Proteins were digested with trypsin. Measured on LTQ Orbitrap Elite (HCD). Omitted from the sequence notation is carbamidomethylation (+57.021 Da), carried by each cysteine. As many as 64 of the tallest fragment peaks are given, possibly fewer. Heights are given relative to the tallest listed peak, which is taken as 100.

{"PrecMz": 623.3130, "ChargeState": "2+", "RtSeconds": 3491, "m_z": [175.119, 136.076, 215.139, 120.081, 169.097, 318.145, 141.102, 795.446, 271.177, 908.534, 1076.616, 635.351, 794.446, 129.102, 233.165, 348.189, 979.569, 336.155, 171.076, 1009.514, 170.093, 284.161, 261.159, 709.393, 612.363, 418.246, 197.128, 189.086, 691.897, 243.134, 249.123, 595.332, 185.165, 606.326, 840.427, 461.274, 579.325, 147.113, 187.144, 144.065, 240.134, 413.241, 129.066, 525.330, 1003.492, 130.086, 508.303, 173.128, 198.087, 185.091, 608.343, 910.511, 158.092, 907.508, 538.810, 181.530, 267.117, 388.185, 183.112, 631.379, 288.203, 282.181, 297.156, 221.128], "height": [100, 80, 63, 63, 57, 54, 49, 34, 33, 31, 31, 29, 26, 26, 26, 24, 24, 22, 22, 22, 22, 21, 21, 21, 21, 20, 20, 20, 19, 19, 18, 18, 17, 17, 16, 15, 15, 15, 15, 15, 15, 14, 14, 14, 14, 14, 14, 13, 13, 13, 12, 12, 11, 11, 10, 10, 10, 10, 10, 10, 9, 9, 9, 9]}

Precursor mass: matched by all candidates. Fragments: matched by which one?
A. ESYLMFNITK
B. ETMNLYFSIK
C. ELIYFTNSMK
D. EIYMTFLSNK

Choice D (EIYMTFLSNK). Ion types: b and y; matched: 1 for A, 1 for B, 3 for C and 9 for D.

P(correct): 0.99
Matched peaks: 136.076 (imm(Y)); 215.139 (a2); 120.081 (imm(F)); 129.102 (y1-H2O); 348.189 (y3); 261.159 (y2); 709.393 (y6); 243.134 (b2); 840.427 (y7); 461.274 (y4); 147.113 (y1); 1003.492 (y8); 130.086 (y1-NH3); 608.343 (y5); 388.185 (b3-H2O)